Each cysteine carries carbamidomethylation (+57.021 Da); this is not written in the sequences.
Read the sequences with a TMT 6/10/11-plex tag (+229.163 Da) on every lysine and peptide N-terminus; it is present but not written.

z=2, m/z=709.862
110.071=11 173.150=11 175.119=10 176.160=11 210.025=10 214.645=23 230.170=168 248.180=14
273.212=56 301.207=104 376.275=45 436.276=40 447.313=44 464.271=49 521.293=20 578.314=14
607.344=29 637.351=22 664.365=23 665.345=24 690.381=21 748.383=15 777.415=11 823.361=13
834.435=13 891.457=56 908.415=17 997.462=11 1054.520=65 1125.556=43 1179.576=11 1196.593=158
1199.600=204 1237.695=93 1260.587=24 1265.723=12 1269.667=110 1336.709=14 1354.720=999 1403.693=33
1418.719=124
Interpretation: AYGGSM[Oxidation]CAK
Probability: 0.99
Mods: oxidation on M6
Explained intensity: 34%
Backbone bonds with an ion: 8 of 8
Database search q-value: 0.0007
Protein: Large ribosomal subunit protein eL34 (RPL34, P49207)
Location: 77-85
Order not shown by the fragments: none
Ion assignments: 376.275 = y1; 447.313 = y2; 607.344 = y3; 301.207 = b1; 464.271 = b2; 521.293 = b3; 578.314 = b4; 665.345 = b5; 690.381 = y4-CH4SO; 777.415 = y5-CH4SO; 834.435 = y6-CH4SO; 891.457 = y7-CH4SO; 1054.520 = y8-CH4SO; 748.383 = b6-CH4SO; 908.415 = b7-CH4SO; 273.212 = a1; 436.276 = a2; 637.351 = a5; 1418.719 = parent; 230.170 = tag ion

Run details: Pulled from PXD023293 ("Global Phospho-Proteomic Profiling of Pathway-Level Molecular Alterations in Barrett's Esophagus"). Sample origin: Homo sapiens. The sample: material: esophageal biopsy; multiplexed: Barrett's esophagus, paired adjacent normal and non-Barrett's control biopsies. Digested with trypsin. The instrument in this experiment was Q Exactive HF-X. Peaks come from MaxQuant's processed lists, in which most multiply charged fragments are given as 1+.